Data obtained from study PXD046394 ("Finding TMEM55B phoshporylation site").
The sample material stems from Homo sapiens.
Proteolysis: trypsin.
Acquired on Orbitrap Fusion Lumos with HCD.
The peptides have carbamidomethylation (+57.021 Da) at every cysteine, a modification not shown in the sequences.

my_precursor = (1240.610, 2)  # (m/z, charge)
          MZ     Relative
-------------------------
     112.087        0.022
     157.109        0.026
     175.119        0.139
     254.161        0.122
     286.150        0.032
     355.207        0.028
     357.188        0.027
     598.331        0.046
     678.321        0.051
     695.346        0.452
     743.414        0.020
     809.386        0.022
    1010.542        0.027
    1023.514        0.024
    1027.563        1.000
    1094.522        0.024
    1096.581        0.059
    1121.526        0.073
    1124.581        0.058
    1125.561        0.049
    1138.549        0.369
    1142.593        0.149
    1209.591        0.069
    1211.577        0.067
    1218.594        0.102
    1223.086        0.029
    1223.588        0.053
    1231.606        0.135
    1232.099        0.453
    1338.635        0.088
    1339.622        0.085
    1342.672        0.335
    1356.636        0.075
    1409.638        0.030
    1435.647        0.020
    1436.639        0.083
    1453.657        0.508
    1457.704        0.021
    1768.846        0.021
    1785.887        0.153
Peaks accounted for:
112.087: imm R-NH3
157.109: y1-H2O
175.119: y1
254.161: b2
286.150: y2-NH3
355.207: b3
357.188: y3-NH3
598.331: y5-NH3
678.321: b6-NH3
695.346: b6
743.414: y6
809.386: b7
1010.542: y9-NH3
1023.514: b9
1027.563: y9
1121.526: b10-NH3
1125.561: y10-NH3
1138.549: b10
1142.593: y10
1209.591: b11
1231.606: precursor-H2O^2
1232.099: precursor-NH3^2
1338.635: b12
1342.672: y12
1435.647: b13-H2O
1436.639: b13-NH3
1453.657: b13
1457.704: y13
1768.846: y16-NH3
1785.887: y16
Sequences that fit:
1. RPTPQDNLTDAEN(deam)GNIQLQAQR: near certain, 99%
Elemental formula: C101H166N34O39 | Monoisotopic mass: 2479.2051 Da | Share of listed intensity explained: 89% | Bond coverage: 11 of 21 | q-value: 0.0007 | Neutral mass: 2479.205 Da | Order not shown by the fragments: R1-P2, P4-D6, L8-T9, G14-I16, Q17-Q21